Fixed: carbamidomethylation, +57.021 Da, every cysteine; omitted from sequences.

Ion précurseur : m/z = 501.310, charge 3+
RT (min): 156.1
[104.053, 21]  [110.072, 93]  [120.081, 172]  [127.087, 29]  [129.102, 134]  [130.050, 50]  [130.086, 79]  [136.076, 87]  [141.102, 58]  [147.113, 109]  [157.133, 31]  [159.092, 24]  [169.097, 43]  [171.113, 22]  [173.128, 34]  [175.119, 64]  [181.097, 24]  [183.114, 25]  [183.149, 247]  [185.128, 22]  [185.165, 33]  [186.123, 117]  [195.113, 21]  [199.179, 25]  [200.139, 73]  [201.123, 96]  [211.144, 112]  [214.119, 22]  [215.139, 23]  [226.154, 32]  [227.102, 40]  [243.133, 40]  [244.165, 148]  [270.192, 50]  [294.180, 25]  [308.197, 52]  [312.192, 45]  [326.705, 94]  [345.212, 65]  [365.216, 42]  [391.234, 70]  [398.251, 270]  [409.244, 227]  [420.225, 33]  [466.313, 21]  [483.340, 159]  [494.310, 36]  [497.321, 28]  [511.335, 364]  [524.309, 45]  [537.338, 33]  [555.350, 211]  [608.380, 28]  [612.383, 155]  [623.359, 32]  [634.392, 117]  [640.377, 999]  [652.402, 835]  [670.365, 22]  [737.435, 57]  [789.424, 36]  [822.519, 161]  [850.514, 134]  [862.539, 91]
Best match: RIQLEPLPPLTPK
Estimated probability: 99%
Elemental formula: C70H120N18O18
Bond coverage: 10 of 12
Neutral mass: 1500.908 Da
Residues the ladder does not order: R1-I2, P9-L10
Fragment ions: b2-NH3 2+ (127.087) | y1-H2O (129.102) | y1-NH3 (130.086) | y1 (147.113) | internal PL-CO (183.149) | internal PP (195.113) | internal PL (211.144) | internal LT (215.139) | y2-H2O (226.154) | internal EP (227.102) | internal LE (243.133) | y2 (244.165) | b2 (270.192) | internal PLT-H2O (294.180) | internal PLP (308.197) | internal PLT (312.192) | y6 2+ (326.705) | y3 (345.212) | b3 (398.251) | internal PPLT (409.244) | a4 (483.340) | b4-NH3 (494.310) | b4 (511.335) | y5-H2O (537.338) | y5 (555.350) | a5 (612.383) | y6-H2O (634.392) | b5 (640.377) | y6 (652.402) | b6 (737.435) | a7 (822.519) | b7 (850.514) | y8 (862.539)

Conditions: The biological material was derived from Homo sapiens. Sample conditions: material: cell line; strain: OVKATE. Cleaved with trypsin. Fragmentation | HCD.